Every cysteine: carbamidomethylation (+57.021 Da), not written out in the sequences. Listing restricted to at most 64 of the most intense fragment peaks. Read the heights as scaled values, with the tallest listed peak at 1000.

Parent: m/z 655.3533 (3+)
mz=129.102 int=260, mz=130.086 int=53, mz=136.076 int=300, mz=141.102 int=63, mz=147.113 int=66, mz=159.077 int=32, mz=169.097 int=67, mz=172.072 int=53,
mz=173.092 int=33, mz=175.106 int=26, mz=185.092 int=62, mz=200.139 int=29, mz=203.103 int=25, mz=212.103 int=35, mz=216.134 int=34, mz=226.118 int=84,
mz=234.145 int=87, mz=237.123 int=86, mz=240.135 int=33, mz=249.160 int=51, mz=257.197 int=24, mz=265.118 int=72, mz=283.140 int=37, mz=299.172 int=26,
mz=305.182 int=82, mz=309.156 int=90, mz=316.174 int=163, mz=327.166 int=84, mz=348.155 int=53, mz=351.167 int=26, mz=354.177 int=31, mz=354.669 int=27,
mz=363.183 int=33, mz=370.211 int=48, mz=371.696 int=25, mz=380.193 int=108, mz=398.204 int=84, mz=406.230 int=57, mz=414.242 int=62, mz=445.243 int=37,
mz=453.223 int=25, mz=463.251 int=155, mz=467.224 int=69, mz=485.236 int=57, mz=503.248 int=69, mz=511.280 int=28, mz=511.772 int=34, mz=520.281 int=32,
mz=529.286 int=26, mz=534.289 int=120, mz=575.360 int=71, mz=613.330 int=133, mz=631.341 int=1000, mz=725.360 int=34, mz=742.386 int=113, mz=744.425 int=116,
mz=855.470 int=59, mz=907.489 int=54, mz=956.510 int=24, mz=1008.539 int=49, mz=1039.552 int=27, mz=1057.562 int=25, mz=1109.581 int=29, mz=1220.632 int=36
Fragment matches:
b2(2+): 129.10
y1-NH3: 130.09
imm Y: 136.08
internal PA-CO: 141.10
y1: 147.11
internal GT: 159.08
internal PA: 169.10
internal NG: 172.07
internal TA: 173.09
internal TT-CO: 175.11
internal TT-H2O: 185.09
internal TT: 203.10
y2-H2O: 216.13
internal PAG: 226.12
y2: 234.15
internal TY-CO: 237.12
b2: 257.20
internal TY: 265.12
y3: 305.18
y7(2+): 316.17
internal PAGT: 327.17
b7-NH3(2+): 363.18
b7(2+): 371.70
internal PAGTA: 398.20
y4: 406.23
y5-H2O: 445.24
y5: 463.25
internal PAGTAS: 485.24
b10-H2O(2+): 520.28
b10(2+): 529.29
y6: 534.29
y7-H2O: 613.33
y7: 631.34
b7-NH3: 725.36
b7: 742.39
y8: 744.43
b8: 855.47
y9: 907.49
b9: 956.51
y10: 1008.54
b10-H2O: 1039.55
b10: 1057.56
y11: 1109.58
b11: 1220.63
Putative peptide: KKEANGNITTYIPAGTASK
Certainty: 0.99
Mods: none; Elemental formula: C85H142N24O29; Calculated mass: 1963.0375 Da; Share of listed intensity explained: 81%; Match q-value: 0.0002; Protein match: Outer membrane protein beta-barrel domain-containing protein (TDE_2508, Q73JV3); Organism: Treponema denticola; Observed mass: 1963.038 Da

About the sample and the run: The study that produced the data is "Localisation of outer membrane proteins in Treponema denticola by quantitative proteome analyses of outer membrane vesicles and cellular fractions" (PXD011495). Organism: Treponema denticola ATCC 35405. Conditions of this sample: strain: ATCC 35405. Digestion of the proteins employed trypsin. MS/MS acquired on Q Exactive.